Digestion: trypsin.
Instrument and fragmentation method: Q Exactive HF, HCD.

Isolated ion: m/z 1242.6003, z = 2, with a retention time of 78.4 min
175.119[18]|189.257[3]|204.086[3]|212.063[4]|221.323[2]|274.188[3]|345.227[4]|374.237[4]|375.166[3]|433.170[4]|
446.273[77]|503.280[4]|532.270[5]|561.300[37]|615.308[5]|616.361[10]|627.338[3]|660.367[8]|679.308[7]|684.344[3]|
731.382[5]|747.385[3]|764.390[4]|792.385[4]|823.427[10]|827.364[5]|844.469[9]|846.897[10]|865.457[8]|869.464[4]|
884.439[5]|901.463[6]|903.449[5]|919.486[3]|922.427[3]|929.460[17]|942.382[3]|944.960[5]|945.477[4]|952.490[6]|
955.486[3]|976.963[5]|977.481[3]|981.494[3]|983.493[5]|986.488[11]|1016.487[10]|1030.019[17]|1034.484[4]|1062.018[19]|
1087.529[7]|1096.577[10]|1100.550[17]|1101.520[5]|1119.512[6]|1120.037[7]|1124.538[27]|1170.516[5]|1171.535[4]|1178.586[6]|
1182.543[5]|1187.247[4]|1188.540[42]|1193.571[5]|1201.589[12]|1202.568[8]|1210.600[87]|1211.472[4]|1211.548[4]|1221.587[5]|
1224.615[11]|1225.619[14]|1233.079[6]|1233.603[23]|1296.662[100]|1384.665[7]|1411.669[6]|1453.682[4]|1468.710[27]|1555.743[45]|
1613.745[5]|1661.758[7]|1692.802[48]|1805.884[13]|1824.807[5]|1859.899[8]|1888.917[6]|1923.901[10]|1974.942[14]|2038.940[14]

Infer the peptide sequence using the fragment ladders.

Precursor m/z = 1242.6003, charge = 2+, neutral mass = 2483.186 Da.

y series, read from the C-terminus, starting from water plus a proton (19.018):
y1 175.119: +156.101 = R
y2 274.188: +99.069 = V
y3 345.227: +71.039 = A
y4 446.273: +101.046 = T
y5 561.300: +115.027 = D
y6 660.367: +99.067 = V
y7 823.427: +163.060 = Y
y8 986.488: +163.061 = Y
y9 1100.550: +114.062 = N
y11 1296.662: +196.112 = a gap (could be P + V, in either order)
y12 1411.669: +115.007 = D
y13 1468.710: +57.041 = G
y14 1555.743: +87.033 = S
y15 1692.802: +137.059 = H
y16 1805.884: +113.082 = L/I
Subtract the last y ion from the whole peptide (MH+): 678.31 = a stretch that the mass alone does not identify

We read the b series from the N-terminus, starting from a proton (1.007):
b ion 532.270: +531.263 = a stretch that the mass alone does not identify
b ion 679.308: +147.038 = M(+15.99)
b ion 792.385: +113.077 = L/I
b ion 929.460: +137.075 = H
b ion 1016.487: +87.027 = S
b ion 1188.540: +172.053 = a gap (could be D + G, in either order)
b ion 1384.665: +196.125 = a gap (could be P + V, in either order)
b ion 1661.758: +277.093 = a gap (could be N + Y, in either order)
b ion 1824.807: +163.049 = Y

The steps fix {531.263}M(+15.99)LHSGD{196.125}NYYVDTAVR, where a mass stands for residues that they leave open. Mass does not tell L from I, so L stands for either.

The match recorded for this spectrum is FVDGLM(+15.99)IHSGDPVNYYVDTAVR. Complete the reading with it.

531.263 Da is FVDGL, whose residues add up to 531.269.
196.125 Da is PV, whose residues add up to 196.121.
Total: 2483.179 Da calculated, 2483.186 Da from the precursor.

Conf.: 99%
Peak labels: y1 (175.119), y2 (274.188), y3 (345.227), y4 (446.273), b5 (532.270), y5 (561.300), y6 (660.367), b6 (679.308), b7 (792.385), y7 (823.427), y15^2 (846.897), b8-64 (865.457), a8 (901.463), y16^2 (903.449), b8 (929.460), y17-64^2 (944.960), b9-64 (952.490), y17^2 (976.963), y8 (986.488), b9 (1016.487), y19-64^2 (1030.019), y19^2 (1062.018), y20-64^2 (1087.529), y9 (1100.550), y20^2 (1119.512), b11-64 (1124.538), b11-18 (1170.516), b11 (1188.540), precursor-64^2 (1210.600), b12-64 (1221.587), precursor-18^2 (1233.603), y11 (1296.662), b13 (1384.665), y12 (1411.669), y13 (1468.710), y14 (1555.743), b15 (1661.758), y15 (1692.802), y16 (1805.884), b16 (1824.807), b17-64 (1859.899), y17-64 (1888.917), b17 (1923.901), b18 (2038.940)